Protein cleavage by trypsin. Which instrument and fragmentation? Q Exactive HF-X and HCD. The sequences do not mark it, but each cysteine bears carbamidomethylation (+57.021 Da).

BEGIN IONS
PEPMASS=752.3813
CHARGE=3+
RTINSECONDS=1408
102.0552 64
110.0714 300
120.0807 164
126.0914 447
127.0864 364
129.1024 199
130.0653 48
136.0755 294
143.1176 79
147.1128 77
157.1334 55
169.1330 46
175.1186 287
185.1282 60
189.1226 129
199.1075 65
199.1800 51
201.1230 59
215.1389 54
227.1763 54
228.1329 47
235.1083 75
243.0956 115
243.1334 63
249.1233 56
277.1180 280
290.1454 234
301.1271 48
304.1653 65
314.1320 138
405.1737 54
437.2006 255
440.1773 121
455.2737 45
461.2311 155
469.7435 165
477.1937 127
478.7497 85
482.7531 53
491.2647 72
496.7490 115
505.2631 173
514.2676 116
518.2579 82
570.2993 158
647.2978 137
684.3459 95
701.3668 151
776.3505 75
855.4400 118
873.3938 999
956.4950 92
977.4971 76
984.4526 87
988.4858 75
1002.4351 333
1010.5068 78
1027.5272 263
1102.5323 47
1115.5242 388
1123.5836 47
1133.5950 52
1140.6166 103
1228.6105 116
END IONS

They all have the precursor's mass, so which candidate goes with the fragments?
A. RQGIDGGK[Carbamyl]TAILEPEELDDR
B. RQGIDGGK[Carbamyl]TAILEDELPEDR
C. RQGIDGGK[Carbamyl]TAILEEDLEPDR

Answer: A (RQGIDGGK[Carbamyl]TAILEPEELDDR). The counts of b and y ions that match are 20 for A, 16 for B and 16 for C.

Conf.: 90%
Assigned peaks:
175.1186	y1
290.1454	y2
405.1737	y3
518.2579	y4
647.2978	y5
776.3505	y6
873.3938	y7
437.2006	y7^2
1002.4351	y8
1115.5242	y9
1228.6105	y10
455.2737	b4
570.2993	b5
684.3459	b7
855.4400	b8
956.4950	b9
478.7497	b9^2
1027.5272	b10
514.2676	b10^2
1140.6166	b11
469.7435	b9-H2O^2
1010.5068	b10-NH3
505.2631	b10-H2O^2
1123.5836	b11-NH3
157.1334	internal AI-CO
185.1282	internal AI
199.1800	internal IL-CO
215.1389	internal LE-CO
227.1763	internal IL
243.1334	internal LE
102.0552	immonium E